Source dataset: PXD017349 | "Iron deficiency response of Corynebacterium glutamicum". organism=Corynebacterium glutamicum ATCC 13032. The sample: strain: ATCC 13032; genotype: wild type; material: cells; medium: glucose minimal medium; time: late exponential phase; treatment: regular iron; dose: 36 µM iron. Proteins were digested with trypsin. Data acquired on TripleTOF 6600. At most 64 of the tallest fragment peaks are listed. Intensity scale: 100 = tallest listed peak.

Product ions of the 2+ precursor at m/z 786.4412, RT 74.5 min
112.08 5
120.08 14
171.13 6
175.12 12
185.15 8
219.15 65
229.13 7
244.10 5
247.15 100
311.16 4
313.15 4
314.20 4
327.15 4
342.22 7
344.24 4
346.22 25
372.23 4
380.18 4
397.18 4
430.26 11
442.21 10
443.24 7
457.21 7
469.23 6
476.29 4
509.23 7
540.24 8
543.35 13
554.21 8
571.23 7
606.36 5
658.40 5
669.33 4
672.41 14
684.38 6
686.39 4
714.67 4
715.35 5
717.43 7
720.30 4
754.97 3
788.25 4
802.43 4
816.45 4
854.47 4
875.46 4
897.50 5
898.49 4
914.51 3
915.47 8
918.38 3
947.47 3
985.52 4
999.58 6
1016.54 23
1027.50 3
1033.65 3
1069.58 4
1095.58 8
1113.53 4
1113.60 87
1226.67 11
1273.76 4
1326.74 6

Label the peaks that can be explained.
247.15 b2, 1113.60 y10, 219.15 a2, 346.22 b3, 1016.54 y9, 672.41 y6, 120.08 immonium F, 543.35 y5, 175.12 y1, 1226.67 y11, 1095.58 y10-H2O, 229.13 b2-H2O, 1326.74 b12, 244.10 int NE, 313.15 int PTN

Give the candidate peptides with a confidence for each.
VFVIPTNEELAIAR (prob. 0.99)